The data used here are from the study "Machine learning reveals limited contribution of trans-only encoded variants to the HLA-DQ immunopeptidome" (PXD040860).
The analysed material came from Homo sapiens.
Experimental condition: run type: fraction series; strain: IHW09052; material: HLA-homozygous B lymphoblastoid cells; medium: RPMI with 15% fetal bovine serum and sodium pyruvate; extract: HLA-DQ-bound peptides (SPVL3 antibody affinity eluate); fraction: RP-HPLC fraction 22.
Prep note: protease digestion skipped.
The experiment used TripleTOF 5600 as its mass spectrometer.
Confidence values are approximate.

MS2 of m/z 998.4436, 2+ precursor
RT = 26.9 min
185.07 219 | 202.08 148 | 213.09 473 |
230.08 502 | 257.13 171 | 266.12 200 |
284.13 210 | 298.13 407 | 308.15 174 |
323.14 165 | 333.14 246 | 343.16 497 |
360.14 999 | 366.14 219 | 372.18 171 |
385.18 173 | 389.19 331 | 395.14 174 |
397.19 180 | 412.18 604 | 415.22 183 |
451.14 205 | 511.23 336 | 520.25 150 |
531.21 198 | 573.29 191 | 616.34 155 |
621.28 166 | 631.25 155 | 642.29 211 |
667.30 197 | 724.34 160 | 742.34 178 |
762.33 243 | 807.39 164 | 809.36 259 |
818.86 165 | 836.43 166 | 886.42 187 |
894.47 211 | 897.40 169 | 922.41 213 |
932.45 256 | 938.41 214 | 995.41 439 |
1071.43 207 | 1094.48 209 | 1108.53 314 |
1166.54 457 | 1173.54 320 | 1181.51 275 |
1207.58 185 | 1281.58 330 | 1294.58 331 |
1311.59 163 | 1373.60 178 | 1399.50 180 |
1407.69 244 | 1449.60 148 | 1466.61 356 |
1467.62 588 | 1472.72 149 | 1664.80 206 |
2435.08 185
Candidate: NDLSVWDYAHQHGIPDE [highly likely]
Chemical formula: C88H122N24O30; Monoisotopic mass: 1994.8759 Da; Error: -1.6 ppm; Explained intensity: 30%; Backbone bonds with an ion: 7 of 16; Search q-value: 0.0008; Protein's organism: Homo sapiens; Neutral mass: 1994.873 Da
Peak annotations: 360.14 -> y3 +PDE, 667.30 -> y6 +HGI, 1166.54 -> y10, 1467.62 -> y12 +WD, 230.08 -> b2 +ND, 343.16 -> b3 +L, 762.33 -> b13^2, 818.86 -> y14-NH3^2, 412.18 -> b4-H2O, 1311.59 -> b11-H2O, 1449.60 -> b12-NH3, 202.08 -> a2, 415.22 -> internal-DLSV